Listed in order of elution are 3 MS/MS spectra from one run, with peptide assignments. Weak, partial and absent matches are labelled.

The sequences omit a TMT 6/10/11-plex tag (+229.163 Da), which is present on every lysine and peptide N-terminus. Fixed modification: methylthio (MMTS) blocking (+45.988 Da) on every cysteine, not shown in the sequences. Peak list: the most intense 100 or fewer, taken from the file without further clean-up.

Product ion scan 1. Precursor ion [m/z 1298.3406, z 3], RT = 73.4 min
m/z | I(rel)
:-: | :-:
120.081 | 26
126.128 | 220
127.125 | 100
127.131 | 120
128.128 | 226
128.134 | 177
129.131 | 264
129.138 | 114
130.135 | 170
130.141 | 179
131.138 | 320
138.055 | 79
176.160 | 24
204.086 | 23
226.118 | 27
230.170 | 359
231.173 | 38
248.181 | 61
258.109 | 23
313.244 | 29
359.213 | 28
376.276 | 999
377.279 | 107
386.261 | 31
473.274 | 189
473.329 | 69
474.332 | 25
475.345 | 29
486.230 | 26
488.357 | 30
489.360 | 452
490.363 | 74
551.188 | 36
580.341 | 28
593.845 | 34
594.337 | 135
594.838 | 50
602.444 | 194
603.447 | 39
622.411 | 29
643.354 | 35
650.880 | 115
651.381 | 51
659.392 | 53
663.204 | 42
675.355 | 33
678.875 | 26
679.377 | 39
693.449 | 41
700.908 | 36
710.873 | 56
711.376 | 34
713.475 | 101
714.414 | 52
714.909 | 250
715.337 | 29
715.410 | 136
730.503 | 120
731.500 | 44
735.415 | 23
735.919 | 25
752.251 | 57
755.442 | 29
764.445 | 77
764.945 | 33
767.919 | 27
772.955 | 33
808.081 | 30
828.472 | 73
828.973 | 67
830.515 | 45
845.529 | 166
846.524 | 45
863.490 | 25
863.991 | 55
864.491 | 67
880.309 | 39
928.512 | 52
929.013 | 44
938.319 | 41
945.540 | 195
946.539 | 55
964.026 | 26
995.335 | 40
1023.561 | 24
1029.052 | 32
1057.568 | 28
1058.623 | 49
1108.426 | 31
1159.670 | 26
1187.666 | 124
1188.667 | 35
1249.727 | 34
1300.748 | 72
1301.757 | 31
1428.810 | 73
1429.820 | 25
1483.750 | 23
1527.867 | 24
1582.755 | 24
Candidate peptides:
- EKNDLQ(+0.98)LQVQAEAEGLADAEERCDQLIK as its M+2 isotope [fairly confident]
Modifications: deamidation on Q6
Monoisotopic mass: 3890.0010 Da
Intensity explained: 81%
Source protein: Myosin-2 (Myh2, G3UW82)
Protein positions: 890-917
Neutral mass: 3892.000 Da (M+2 peak)
Assignments:
mz,ion
376.276,y1
489.360,y2
230.170,tag ion
131.138,reporter
129.131,reporter
714.909,b8 2+
128.128,reporter
126.128,reporter
945.540,b4
602.444,y3
473.274,b4 2+
130.141,reporter
128.134,reporter
130.135,reporter
845.529,y5
715.410,b8 2+ M+1
594.337,b6 2+
1187.666,b6
127.131,reporter
730.503,y4
650.880,b7 2+
129.138,reporter
377.279,y1 M+1
713.475,y4-NH3
127.125,reporter
764.445,b9 2+
490.363,y2 M+1
828.472,b10 2+
1428.810,b8
1300.748,b7
828.973,b10 2+ M+1
864.491,b11 2+ M+1
863.991,b11 2+
946.539,b4 M+1
928.512,b12 2+
651.381,b7 2+ M+1
594.838,b6 2+ M+1
1058.623,b5
830.515,b3
929.013,b12 2+ M+1
731.500,y4 M+1
603.447,y3 M+1
231.173,tag ion M+1
1188.667,b6 M+1
764.945,b9 2+ M+1
1301.757,b7 M+1
755.442,b9-H2O 2+
359.213,b1
486.230,internal-AEER
964.026,b13 2+
1159.670,a6
1429.820,b8 M+1
1527.867,b9
258.109,internal-AEG

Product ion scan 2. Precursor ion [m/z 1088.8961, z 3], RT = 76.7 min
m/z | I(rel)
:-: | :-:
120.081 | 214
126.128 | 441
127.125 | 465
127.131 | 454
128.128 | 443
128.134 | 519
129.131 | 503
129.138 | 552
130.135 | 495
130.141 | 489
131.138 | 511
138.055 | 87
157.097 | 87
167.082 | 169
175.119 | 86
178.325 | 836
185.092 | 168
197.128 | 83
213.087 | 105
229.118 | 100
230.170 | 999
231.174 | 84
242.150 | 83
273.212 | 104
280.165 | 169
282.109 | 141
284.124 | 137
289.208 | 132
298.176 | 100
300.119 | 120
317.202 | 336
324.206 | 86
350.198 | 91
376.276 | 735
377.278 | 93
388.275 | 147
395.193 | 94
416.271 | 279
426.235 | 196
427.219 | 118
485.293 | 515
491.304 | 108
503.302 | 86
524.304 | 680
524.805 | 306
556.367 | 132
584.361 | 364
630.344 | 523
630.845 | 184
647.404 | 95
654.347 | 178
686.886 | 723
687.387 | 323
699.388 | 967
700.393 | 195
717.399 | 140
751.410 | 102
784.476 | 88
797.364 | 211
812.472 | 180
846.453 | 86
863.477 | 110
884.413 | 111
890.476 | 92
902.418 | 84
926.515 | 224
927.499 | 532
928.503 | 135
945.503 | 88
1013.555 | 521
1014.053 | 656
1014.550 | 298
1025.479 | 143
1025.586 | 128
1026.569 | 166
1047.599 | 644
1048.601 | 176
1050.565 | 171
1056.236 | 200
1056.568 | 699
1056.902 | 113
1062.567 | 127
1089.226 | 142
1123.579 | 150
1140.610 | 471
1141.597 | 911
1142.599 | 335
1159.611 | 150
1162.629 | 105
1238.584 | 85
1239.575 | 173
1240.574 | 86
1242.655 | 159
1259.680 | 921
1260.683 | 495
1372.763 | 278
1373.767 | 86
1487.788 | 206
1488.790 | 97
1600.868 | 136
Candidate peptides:
- SVS(+79.97)VDLN(+0.98)VDPSLQIDIPDALSERDK [leaning]
- SVS(+79.97)VDLNVDPSLQIDIPDALSERDK as its M+1 isotope [doubtful]
Deamidation and a 13C precursor both add about 1 Da.
Source protein: Sorting nexin-5 (Snx5, Q9D8U8)
Protein positions: 20-44
Neutral mass: 3263.666 Da
Assignments for the first candidate:
mz,ion
230.170,tag ion
699.388,b5-H3PO4
1259.680,y9
1141.597,b9-H3PO4
376.276,y1
686.886,y10 2+
1056.568,parent-H3PO4 3+ M+1
524.304,y7 2+
1014.053,y16 2+ M+1
1047.599,y7
129.138,reporter
927.499,b7-H3PO4
630.344,y9 2+
1013.555,y16 2+
128.134,reporter
485.293,b3-H3PO4
131.138,reporter
129.131,reporter
130.135,reporter
1260.683,y9 M+1
130.141,reporter
127.125,reporter
127.131,reporter
128.128,reporter
126.128,reporter
584.361,b4-H3PO4
317.202,b1
1142.599,b9-H3PO4 M+1
687.387,y10 2+ M+1
524.805,y7 2+ M+1
1014.550,y16 2+ M+2
416.271,b2
1372.763,y10
797.364,b5
1487.788,y11
1056.236,parent-H3PO4 3+
426.235,internal-PSLQ
700.393,b5-H3PO4 M+1
630.845,y9 2+ M+1
812.472,b6-H3PO4
654.347,internal-PSLQID
1048.601,y7 M+1
1239.575,b9
167.082,internal-PS-H2O
280.165,internal-PSL-H2O
185.092,internal-PS
1026.569,b8-H3PO4
1242.655,y9-NH3
388.275,a2
1025.479,b7
282.109,internal-DPS-H2O
284.124,internal-PDA
1600.868,y12
928.503,b7-H3PO4 M+1
289.208,a1
300.119,internal-DPS
1056.902,parent-H3PO4 3+ M+2
863.477,y5
491.304,y2
1162.629,y8
213.087,internal-DP
229.118,internal-DL
298.176,internal-PSL
1488.790,y11 M+1
647.404,y3
377.278,y1 M+1
157.097,internal-PS-CO
846.453,y5-NH3
1373.767,y10 M+1
324.206,y3 2+
1240.574,b9 M+1
231.174,tag ion M+1
242.150,internal-LQ

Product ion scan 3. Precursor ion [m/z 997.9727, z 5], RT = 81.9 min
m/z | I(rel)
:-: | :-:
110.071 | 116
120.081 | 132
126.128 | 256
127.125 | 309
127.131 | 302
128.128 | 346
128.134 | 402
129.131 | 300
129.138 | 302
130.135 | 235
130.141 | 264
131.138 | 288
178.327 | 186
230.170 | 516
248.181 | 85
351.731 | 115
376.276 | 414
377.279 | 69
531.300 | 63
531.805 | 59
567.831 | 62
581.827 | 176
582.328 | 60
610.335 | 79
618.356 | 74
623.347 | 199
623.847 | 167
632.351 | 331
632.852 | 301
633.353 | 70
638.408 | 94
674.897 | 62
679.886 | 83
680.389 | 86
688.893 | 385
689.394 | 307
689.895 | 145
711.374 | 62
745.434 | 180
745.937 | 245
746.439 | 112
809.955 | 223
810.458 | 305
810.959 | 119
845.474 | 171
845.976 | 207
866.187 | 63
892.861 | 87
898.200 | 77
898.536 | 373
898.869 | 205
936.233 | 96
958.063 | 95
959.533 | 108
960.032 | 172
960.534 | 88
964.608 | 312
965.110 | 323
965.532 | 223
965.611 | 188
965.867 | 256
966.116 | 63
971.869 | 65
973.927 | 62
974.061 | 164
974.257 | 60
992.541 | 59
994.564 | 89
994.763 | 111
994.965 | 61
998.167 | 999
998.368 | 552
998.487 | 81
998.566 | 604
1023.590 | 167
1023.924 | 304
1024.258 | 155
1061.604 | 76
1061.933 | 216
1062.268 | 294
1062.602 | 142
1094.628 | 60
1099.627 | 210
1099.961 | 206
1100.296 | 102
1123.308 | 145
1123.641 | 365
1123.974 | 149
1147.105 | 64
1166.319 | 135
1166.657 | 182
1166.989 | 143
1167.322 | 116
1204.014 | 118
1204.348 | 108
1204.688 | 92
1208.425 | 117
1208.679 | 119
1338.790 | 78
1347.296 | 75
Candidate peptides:
- KDGSASGTTLLEALDCILPPTRPTDKPLRLPLQDVYK as its M+1 isotope [fairly confident]
Modifications: only the fixed ones
Monoisotopic mass: 4983.7953 Da
Intensity explained: 56%
Source protein: Elongation factor 1-alpha 1 (Eef1a1, P10126)
Protein positions: 219-255
Neutral mass: 4984.827 Da (M+1 peak)
Assignments:
mz,ion
230.170,tag ion
376.276,y1
128.134,reporter
688.893,b10 2+
898.536,y19 3+ M+1
128.128,reporter
632.351,b9 2+
965.110,y12 2+ M+1
964.608,y12 2+
127.125,reporter
689.394,b10 2+ M+1
810.458,b12 2+ M+1
127.131,reporter
129.138,reporter
632.852,b9 2+ M+1
129.131,reporter
131.138,reporter
130.141,reporter
126.128,reporter
745.937,b11 2+ M+1
130.135,reporter
809.955,b12 2+
845.976,b13 2+ M+1
898.869,y19 3+ M+2
623.347,b9-H2O 2+
965.611,y12 2+ M+2
745.434,b11 2+
581.827,b8 2+
960.032,b15 2+ M+1
845.474,b13 2+
623.847,b9-H2O 2+ M+1
689.895,b10 2+ M+2
1062.602,b7 M+1
810.959,b12 2+ M+2
351.731,b2 2+
746.439,b11 2+ M+2
959.533,b15 2+
638.408,y3
960.534,b15 2+ M+2
680.389,b10-H2O 2+ M+1
679.886,b10-H2O 2+
898.200,y19 3+
1061.604,b7
633.353,b9 2+ M+2
377.279,y1 M+1
1147.105,b18 2+
966.116,y12 2+ M+3
531.300,b7 2+
582.328,b8 2+ M+1
531.805,b7 2+ M+1

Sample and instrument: Species of origin: Mus musculus. Conditions of this sample: strain: C57BL/6J; material: quadriceps muscle; extract: TiO2 phosphopeptide enrichment (acetyl-lysine flow-through); sex: male; mixed groups: young, aged, aged + Corylin, pooled reference. Protease for the digest: trypsin. Acquisition instrument: Orbitrap Fusion Lumos.